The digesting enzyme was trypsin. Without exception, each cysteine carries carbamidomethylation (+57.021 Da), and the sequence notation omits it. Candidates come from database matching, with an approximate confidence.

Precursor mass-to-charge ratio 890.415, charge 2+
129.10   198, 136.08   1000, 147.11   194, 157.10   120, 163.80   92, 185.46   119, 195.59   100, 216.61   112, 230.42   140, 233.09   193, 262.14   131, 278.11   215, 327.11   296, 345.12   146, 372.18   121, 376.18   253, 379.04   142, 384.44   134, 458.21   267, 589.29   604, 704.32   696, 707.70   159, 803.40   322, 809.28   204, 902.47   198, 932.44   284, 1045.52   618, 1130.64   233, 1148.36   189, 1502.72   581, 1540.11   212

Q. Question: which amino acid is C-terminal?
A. Lysine (K).

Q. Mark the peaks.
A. y1 +K at 147.11 | y2 +D at 262.14 | y3 +N at 376.18 | y6 +GGV at 589.29 | y7 +D at 704.32 | y8 +V at 803.40 | y9 +E at 932.44 | y10 +L at 1045.52 | y14 at 1502.72 | b2 +YN at 278.11 | y1-H2O at 129.10 | internal-GV at 157.10 | internal-PSC-H2O at 327.11 | internal-PSC at 345.12 | internal-PSCL at 458.21 | imm Y at 136.08

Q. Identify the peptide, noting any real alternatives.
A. YNPSCLLEVDGGVNDK [confident]

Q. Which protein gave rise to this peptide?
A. Ribulose-phosphate 3-epimerase (rpe, P56188, Helicobacter pylori), residues 162 to 177.

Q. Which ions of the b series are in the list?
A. b2.